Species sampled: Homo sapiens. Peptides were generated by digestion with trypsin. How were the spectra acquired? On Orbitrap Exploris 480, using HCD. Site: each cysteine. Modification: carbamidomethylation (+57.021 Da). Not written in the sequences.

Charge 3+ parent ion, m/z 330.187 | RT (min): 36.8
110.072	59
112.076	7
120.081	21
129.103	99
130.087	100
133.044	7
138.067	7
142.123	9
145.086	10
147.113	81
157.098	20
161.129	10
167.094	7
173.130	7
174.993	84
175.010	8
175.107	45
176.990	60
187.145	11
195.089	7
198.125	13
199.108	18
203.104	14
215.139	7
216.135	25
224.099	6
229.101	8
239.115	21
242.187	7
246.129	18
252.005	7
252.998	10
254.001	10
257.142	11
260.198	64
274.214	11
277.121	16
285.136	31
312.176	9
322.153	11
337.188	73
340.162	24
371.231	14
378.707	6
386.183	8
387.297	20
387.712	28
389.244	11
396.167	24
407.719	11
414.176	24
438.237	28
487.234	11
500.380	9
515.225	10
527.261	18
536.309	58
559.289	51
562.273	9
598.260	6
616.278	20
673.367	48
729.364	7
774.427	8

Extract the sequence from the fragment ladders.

Taking the precursor at m/z 330.187 with its charge of 3+, we get a neutral mass of 987.539 Da.

Reading the y ions from the C-terminus, with water plus a proton (19.018) as the start:
y1 147.113: +128.095 = K
y2 260.198: +113.085 = L/I
y3 389.244: +129.046 = E
y4 536.309: +147.065 = F
y5 673.367: +137.058 = H
y6 774.427: +101.060 = T
Interval from the last y ion to the full peptide (MH+): 214.12 = a gap that fits L/I + T (order open)

With a proton (1.007) as the starting point, the b ladder from the N-terminus reads:
b2 215.139: +214.132 = a gap that fits L/I + T (order open)
b ion 729.364: +514.225 = a stretch that the mass alone does not identify
Difference between MH+ less water and the last b ion: 241.17 = a gap that fits K + L/I (order open)

These singly charged ions give only part of the sequence: <gap 214.132>THFELK. L stands for leucine or isoleucine, which have the same mass.

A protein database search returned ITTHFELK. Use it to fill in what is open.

Gap 214.132 -> IT (214.132)
Total: 987.539 Da calculated, 987.539 Da from the precursor.

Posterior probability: 0.99
Annotation:
110.072,Imm-H
120.081,Imm-F
129.103,y1-H2O
130.087,y1-NH3
147.113,y1
175.107,int(TT-CO)
187.145,a2
203.104,int(TT)
215.139,b2
239.115,int(TH)
242.187,y2-H2O
257.142,int(HF-CO)
260.198,y2
277.121,int(FE)
285.136,int(HF)
322.153,int(TTH-H2O)
337.188,y5^2
340.162,int(TTH)
371.231,y3-H2O
378.707,y6-H2O^2
386.183,int(THF)
387.712,y6^2
389.244,y3
396.167,int(HFE-H2O)
414.176,int(HFE)
438.237,y7^2
487.234,int(TTHF)
515.225,int(THFE)
527.261,int(HFEL)
536.309,y4
673.367,y5
729.364,b6
774.427,y6